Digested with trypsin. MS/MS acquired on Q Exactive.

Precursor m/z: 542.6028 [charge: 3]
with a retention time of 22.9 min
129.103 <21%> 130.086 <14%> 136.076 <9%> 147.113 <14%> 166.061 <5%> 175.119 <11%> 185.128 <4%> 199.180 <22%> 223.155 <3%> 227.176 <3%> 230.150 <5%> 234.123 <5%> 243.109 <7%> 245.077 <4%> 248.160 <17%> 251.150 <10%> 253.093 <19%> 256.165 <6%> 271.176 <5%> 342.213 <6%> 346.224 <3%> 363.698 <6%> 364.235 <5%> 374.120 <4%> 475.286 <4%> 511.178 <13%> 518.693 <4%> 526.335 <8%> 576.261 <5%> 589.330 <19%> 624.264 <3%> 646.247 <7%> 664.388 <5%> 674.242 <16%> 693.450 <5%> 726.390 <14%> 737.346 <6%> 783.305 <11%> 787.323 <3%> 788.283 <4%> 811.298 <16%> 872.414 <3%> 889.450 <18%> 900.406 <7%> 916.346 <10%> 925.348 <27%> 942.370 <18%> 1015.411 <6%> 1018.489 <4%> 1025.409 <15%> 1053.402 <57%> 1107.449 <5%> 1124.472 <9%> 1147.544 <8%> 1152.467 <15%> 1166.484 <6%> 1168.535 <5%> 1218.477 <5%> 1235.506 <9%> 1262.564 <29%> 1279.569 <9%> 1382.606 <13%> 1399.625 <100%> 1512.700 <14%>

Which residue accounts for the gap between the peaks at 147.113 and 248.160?
Spacing 101.047 -> threonine (T), residue mass 101.048.

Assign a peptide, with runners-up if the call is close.
ILHDEEYHNQVTK [0.99]

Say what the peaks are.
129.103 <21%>[y1-H2O] 130.086 <14%>[y1-NH3] 136.076 <9%>[imm. Y] 147.113 <14%>[y1] 166.061 <5%>[none] 175.119 <11%>[none] 185.128 <4%>[none] 199.180 <22%>[a2] 223.155 <3%>[int(LH-CO)] 227.176 <3%>[b2] 230.150 <5%>[y2-H2O] 234.123 <5%>[none] 243.109 <7%>[int(NQ)] 245.077 <4%>[int(DE)] 248.160 <17%>[y2] 251.150 <10%>[int(LH)] 253.093 <19%>[int(HD)] 256.165 <6%>[none] 271.176 <5%>[none] 342.213 <6%>[none] 346.224 <3%>[b3-H2O] 363.698 <6%>[y6++] 364.235 <5%>[b3] 374.120 <4%>[int(DEE)] 475.286 <4%>[y4] 511.178 <13%>[int(HDEE)] 518.693 <4%>[none] 526.335 <8%>[none] 576.261 <5%>[b9++] 589.330 <19%>[y5] 624.264 <3%>[none] 646.247 <7%>[none] 664.388 <5%>[none] 674.242 <16%>[none] 693.450 <5%>[none] 726.390 <14%>[y6] 737.346 <6%>[b6] 783.305 <11%>[none] 787.323 <3%>[none] 788.283 <4%>[none] 811.298 <16%>[none] 872.414 <3%>[a7] 889.450 <18%>[y7] 900.406 <7%>[b7] 916.346 <10%>[none] 925.348 <27%>[none] 942.370 <18%>[none] 1015.411 <6%>[none] 1018.489 <4%>[y8] 1025.409 <15%>[none] 1053.402 <57%>[none] 1107.449 <5%>[none] 1124.472 <9%>[none] 1147.544 <8%>[y9] 1152.467 <15%>[none] 1166.484 <6%>[none] 1168.535 <5%>[none] 1218.477 <5%>[none] 1235.506 <9%>[none] 1262.564 <29%>[y10] 1279.569 <9%>[b10] 1382.606 <13%>[y11-NH3] 1399.625 <100%>[y11] 1512.700 <14%>[y12]

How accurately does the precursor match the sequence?
With a calculated m/z of 542.6021, the error comes to +1.3 ppm.

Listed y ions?
y1, y2, y4, y5, y6, y7, y8, y9, y10, y11 and y12.

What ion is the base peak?
m/z 1399.625 is y11: the last 11 residues (HDEEYHNQVTK), charge 1+.

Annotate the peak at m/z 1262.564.
Peak at m/z 1262.564, assigned y10: the last 10 residues (DEEYHNQVTK), charge 1+.